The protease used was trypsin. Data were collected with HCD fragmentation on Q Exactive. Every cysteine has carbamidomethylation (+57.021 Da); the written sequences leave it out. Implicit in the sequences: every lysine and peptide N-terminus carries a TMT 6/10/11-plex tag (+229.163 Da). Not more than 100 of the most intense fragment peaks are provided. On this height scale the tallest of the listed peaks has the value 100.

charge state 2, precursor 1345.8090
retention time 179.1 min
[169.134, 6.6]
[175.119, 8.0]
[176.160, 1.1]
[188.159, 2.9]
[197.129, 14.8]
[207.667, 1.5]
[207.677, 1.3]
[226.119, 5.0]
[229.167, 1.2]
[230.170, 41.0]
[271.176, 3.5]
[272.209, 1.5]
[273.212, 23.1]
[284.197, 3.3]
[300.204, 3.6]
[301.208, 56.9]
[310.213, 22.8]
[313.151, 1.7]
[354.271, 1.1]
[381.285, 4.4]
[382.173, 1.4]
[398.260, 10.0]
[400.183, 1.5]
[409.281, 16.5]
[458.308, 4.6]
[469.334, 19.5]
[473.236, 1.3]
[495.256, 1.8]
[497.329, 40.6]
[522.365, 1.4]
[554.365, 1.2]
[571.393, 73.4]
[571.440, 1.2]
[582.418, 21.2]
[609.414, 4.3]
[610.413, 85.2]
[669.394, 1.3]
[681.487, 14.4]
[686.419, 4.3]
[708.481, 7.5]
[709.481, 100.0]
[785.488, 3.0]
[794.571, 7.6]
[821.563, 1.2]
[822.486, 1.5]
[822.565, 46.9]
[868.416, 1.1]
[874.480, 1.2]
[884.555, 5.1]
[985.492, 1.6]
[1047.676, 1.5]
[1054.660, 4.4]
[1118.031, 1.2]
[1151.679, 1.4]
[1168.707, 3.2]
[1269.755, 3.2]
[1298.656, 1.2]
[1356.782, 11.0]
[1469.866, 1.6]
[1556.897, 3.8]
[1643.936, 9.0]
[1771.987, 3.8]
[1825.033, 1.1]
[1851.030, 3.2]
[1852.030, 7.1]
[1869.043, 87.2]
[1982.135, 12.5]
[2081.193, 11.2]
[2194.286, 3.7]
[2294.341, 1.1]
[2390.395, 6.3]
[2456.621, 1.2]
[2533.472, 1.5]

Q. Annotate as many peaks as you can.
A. 175.12 y_1 | 458.31 y_4 | 571.39 y_5 | 686.42 y_6 | 785.49 y_7 | 884.56 y_8 | 1054.66 y_10 | 1168.71 y_11 | 1269.76 y_12 | 1356.78 y_13 | 1469.87 y_14 | 1556.90 y_15 | 1643.94 y_16 | 1771.99 y_17 | 1869.04 y_18 | 1982.14 y_19 | 2081.19 y_20 | 2194.29 y_21 | 2390.40 y_23 | 301.21 b_1 | 398.26 b_2 | 497.33 b_3 | 610.41 b_4 | 709.48 b_5 | 822.57 b_6 | 1047.68 b_8 | 271.18 y_2-17 | 554.37 y_5-17 | 669.39 y_6-17 | 1151.68 y_11-17 | 1851.03 y_18-18 | 1852.03 y_18-17 | 273.21 a_1 | 469.33 a_3 | 582.42 a_4 | 681.49 a_5 | 794.57 a_6 | 169.13 int. PV-28 | 197.13 int. PV | 226.12 int. PQ | 284.20 int. LGL | 310.21 int. PVI | 313.15 int. PQS | 400.18 int. PQSS | 409.28 int. PVIV | 522.37 int. PVIVI | 230.17 intact tag

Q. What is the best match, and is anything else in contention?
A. {"APVIVIPQSSISTNAVVVDLGLIR": "99%"}

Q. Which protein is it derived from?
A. Intermembrane lipid transfer protein VPS13C (VPS13C, Q709C8), residues 1247 to 1270.

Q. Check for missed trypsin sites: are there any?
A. No missed cleavages.

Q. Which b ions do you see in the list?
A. b1, b2, b3, b4, b5, b6 and b8.

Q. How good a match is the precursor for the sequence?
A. The expected m/z is 1345.8045, making the error +3.3 ppm.